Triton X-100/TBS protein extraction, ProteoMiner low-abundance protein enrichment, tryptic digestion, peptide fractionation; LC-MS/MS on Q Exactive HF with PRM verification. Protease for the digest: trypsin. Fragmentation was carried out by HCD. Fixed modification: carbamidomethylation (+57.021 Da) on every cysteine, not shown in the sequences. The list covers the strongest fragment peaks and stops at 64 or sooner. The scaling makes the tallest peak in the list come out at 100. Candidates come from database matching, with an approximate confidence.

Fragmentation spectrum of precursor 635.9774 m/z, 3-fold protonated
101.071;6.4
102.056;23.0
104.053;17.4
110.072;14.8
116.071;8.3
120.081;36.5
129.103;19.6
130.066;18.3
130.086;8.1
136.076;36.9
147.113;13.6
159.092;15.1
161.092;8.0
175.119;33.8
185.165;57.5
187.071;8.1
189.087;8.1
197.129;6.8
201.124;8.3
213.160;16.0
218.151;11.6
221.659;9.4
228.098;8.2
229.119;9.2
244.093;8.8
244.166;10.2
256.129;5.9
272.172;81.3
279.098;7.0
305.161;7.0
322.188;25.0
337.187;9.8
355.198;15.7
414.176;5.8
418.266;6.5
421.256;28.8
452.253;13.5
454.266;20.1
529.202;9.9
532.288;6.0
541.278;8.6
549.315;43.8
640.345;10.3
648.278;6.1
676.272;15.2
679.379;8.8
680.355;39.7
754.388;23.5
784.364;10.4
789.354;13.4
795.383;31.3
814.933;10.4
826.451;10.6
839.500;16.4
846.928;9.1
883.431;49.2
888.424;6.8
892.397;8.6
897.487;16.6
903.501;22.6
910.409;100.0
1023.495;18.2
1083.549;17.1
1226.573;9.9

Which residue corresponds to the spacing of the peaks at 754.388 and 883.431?
The spacing of 129.043 matches glutamate (E), whose residue mass is 129.043.

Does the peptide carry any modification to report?
None.

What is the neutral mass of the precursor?
Computed: 1904.910 Da. Method: (m/z − 1.00728) × 3.

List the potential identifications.
VPGTVWNEIDDMQVFR
Confidence in the match: 0.99

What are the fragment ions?
* 101.071 = immonium Q
* 102.056 = immonium E
* 104.053 = immonium M
* 120.081 = immonium F
* 159.092 = immonium W
* 175.119 = y1
* 197.129 = b2
* 201.124 = TV internal
* 229.119 = ID internal
* 244.093 = NE internal
* 256.129 = PGT internal
* 305.161 = y2-NH3
* 322.188 = y2
* 337.187 = b4-H2O
* 355.198 = b4
* 421.256 = y3
* 454.266 = b5
* 532.288 = y4-NH3
* 541.278 = PGTVW internal
* 549.315 = y4
* 640.345 = b6
* 680.355 = y5
* 754.388 = b7
* 795.383 = y6
* 883.431 = b8
* 892.397 = y7-H2O
* 910.409 = y7
* 1023.495 = y8
* 1226.573 = b11

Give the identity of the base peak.
m/z 910.409 is identified as y7, representing the last 7 residues (DDMQVFR), charge 1+.

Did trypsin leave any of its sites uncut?
Missed sites: 0.